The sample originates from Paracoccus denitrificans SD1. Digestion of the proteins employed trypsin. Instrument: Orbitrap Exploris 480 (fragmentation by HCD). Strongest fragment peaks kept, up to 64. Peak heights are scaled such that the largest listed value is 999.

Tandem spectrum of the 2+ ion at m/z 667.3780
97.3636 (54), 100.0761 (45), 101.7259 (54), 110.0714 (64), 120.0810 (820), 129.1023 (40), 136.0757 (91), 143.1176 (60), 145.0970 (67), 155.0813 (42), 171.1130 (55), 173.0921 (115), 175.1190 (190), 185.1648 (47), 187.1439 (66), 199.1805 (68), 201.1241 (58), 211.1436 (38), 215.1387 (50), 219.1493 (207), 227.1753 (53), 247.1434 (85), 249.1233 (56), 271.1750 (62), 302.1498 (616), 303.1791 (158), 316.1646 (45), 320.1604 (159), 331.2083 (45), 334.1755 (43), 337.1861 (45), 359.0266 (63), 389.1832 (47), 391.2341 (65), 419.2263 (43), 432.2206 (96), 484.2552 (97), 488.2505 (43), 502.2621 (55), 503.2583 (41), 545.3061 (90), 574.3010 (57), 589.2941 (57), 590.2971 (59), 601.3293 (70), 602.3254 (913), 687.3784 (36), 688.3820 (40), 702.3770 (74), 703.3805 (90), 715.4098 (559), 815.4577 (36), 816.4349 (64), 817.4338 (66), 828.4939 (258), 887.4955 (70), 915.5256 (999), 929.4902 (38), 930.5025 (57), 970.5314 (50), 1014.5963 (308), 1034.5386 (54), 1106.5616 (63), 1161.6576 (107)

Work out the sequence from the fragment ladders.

In neutral form, the 2+ precursor at m/z 667.3780 has a mass of 1332.741 Da.

Reading the y ions from the C-terminus, with water plus a proton (19.018) as the start:
y1 175.1190: +156.1012 = R
y? 303.1791: +128.0601 = maybe Q, or A + G; order not shown
y? 432.2206: +129.0415 = E
y? 545.3061: +113.0855 = L/I
y? 602.3254: +57.0193 = G
y? 715.4098: +113.0844 = L/I
y? 828.4939: +113.0841 = L/I
y? 915.5256: +87.0317 = S
y? 1014.5963: +99.0707 = V
y? 1161.6576: +147.0613 = F
Step from the last y ion to MH+: 172.09 = maybe A + T; order not shown

The b-ion series, read from the N-terminus, with a start of 1.007 (one proton):
b2 173.0921: +172.0848 = maybe A + T; order not shown
b3 320.1604: +147.0683 = F
b4 419.2263: +99.0659 = V

Combined: <gap 172.0848>FVSLLGLE<gap 128.0601>R. These steps give only the mass of each gap. L is written for L/I.

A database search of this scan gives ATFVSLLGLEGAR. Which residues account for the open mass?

172.0848: AT, 172.085 by calculation
128.0601: GA, 128.059 by calculation
Whole peptide: calculated 1332.740 Da, measured 1332.741.

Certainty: secure, 99%
Peak labels: 120.0810 = F immonium, 143.1176 = int(LG-CO), 145.0970 = a2, 155.0813 = b2-H2O, 171.1130 = int(LG), 173.0921 = b2, 175.1190 = y1, 199.1805 = int(LL-CO), 201.1241 = int(SL), 219.1493 = int(FV-CO), 227.1753 = int(LL), 247.1434 = int(FV), 249.1233 = int(TF), 302.1498 = b3-H2O, 303.1791 = y3, 316.1646 = int(FVS-H2O), 320.1604 = b3, 334.1755 = int(FVS), 391.2341 = a4, 419.2263 = b4, 432.2206 = y4, 488.2505 = b5-H2O, 545.3061 = y5, 601.3293 = b6-H2O, 602.3254 = y6, 715.4098 = y7, 828.4939 = y8, 915.5256 = y9, 1014.5963 = y10, 1161.6576 = y11